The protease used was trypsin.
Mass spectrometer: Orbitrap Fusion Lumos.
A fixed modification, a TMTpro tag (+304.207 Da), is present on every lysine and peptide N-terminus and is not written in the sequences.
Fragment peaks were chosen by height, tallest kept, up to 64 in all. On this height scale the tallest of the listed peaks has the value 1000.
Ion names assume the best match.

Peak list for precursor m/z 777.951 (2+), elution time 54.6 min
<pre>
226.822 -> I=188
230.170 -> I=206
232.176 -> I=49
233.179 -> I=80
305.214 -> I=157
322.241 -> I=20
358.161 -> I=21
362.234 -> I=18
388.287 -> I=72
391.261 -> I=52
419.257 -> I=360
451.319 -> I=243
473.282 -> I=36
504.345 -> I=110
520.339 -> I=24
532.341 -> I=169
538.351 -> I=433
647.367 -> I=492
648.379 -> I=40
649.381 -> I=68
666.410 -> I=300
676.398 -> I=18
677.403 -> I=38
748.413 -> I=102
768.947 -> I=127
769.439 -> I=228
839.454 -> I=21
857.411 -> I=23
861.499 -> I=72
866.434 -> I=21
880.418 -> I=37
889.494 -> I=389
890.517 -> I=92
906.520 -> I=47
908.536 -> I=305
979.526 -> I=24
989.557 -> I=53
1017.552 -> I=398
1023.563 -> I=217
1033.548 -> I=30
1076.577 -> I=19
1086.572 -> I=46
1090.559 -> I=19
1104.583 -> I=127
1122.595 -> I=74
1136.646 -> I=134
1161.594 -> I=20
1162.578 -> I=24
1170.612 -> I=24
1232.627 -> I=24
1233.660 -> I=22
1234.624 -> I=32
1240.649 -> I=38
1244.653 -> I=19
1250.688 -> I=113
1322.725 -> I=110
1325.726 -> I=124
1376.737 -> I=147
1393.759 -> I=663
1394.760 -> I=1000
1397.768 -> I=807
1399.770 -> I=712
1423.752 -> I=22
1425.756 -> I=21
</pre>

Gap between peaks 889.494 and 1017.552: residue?
The separation is 128.058, consistent with glutamine (Q) at residue mass 128.059.

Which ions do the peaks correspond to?
305.214 intact tag, 358.161 int(IDE), 391.261 a1, 419.257 b1, 451.319 y1, 504.345 a2, 520.339 y2-H2O, 532.341 b2, 538.351 y2, 647.367 b3, 649.381 y3-NH3, 666.410 y3, 768.947 p-H2O^2+, 769.439 p-NH3^2+, 861.499 a5, 889.494 b5, 890.517 y5-H2O, 908.536 y5, 989.557 a6, 1017.552 b6, 1023.563 y6, 1086.572 b7-H2O, 1104.583 b7, 1136.646 y7

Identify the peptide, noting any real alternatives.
{"NIDELQSK": "99%"}

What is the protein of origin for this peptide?
Inosine-5'-monophosphate dehydrogenase (guaB, Q6MLD1), residues 448 to 455.

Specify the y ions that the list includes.
y1, y2, y3, y5, y6 and y7.

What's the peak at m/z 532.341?
Peak at m/z 532.341, assigned b2: the first 2 residues (NI), charge 1+.